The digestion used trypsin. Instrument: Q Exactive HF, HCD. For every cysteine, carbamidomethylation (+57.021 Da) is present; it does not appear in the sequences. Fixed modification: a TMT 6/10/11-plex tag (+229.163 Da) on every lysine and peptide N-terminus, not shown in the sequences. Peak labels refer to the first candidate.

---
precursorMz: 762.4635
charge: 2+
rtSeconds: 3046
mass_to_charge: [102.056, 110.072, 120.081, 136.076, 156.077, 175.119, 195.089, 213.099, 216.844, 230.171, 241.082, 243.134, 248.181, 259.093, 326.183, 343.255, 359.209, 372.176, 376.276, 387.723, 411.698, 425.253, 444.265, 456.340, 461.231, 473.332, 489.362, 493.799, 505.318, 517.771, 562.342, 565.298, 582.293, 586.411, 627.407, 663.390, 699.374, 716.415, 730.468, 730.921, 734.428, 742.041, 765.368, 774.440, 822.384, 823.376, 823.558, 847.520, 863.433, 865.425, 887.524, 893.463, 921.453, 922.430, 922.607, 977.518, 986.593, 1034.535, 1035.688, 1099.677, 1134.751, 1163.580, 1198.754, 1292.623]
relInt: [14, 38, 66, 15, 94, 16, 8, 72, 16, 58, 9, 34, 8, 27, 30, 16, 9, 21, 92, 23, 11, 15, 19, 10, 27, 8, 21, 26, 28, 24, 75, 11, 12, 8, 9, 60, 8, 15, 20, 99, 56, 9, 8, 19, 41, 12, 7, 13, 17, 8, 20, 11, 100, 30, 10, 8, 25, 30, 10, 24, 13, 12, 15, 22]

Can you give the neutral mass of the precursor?
1522.912 Da = 2 × (m/z − 1.00728).

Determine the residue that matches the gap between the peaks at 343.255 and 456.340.
They sit 113.085 apart, and that matches leucine or isoleucine (L/I) (residue mass 113.084).

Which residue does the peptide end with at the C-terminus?
That is histidine (H).

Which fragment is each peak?
y1+ 156.08, y2+ 213.10, y3+ 326.18, y4+ 425.25, b1+ 343.26, b2+ 456.34, b4+ 627.41, b5+ 774.44, b6+ 887.52, b7+ 986.59, b8+ 1099.68, b9+ 1198.75, y2-H2O+ 195.09, b9-CH4SO+ 1134.75, parent-CH4SO++ 730.47, imm. H 110.07, whole tag 230.17

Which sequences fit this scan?
LLGNM[Oxidation]IVIVLGH (0.99)

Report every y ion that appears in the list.
y1, y2, y3 and y4.

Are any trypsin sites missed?
None were missed.